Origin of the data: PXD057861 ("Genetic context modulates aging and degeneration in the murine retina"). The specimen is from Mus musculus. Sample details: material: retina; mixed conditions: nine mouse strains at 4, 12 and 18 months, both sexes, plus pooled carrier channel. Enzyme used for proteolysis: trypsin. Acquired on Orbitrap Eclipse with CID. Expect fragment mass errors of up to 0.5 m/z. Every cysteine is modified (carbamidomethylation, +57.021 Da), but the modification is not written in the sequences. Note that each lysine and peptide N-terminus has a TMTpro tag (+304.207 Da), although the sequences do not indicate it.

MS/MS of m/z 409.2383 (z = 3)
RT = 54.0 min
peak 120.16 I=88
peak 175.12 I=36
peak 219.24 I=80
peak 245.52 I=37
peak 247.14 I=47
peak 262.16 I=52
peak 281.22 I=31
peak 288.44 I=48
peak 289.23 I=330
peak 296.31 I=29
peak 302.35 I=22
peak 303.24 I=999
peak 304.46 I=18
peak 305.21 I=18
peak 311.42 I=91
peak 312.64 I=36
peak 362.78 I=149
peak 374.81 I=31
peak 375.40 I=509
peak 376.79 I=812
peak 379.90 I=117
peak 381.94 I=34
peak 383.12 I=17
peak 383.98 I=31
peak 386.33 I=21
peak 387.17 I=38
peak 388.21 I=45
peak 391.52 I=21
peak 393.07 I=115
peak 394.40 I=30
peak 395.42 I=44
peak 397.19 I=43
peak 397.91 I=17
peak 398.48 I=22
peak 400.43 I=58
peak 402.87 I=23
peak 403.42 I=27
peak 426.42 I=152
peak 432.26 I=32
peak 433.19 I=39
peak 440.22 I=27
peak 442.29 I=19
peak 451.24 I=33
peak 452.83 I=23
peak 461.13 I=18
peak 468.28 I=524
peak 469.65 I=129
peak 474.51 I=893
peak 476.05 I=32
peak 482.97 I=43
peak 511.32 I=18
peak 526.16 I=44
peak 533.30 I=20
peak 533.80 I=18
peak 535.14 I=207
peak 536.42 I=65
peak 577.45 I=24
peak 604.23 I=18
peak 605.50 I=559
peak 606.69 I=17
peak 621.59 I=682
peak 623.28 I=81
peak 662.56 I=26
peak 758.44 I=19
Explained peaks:
mz,ion
175.12,y1+
262.16,y2+
375.40,y3+
474.51,y4+
621.59,y5+
311.42,y5++
379.90,y6++
468.28,b1+
605.50,b2+
303.24,b2++
376.79,b3++
426.42,b4++
482.97,b5++
577.45,a2+
120.16,F immonium
606.69,b2+ isotope
Best candidate: YHFVISR
Estimated confidence: 99%
PTMs: only the fixed ones
Formula: C52[13C]7H89N13[15N]2O13
Calculated mass: 1224.6940 Da
Precursor mass error: -0.7 ppm
Intensity explained: 71%
Bond coverage: 6 of 6
Species: Mus musculus
Observed mass: 1224.693 Da
Termini: one end was not made by the enzyme
Order not fixed by the main ion series: none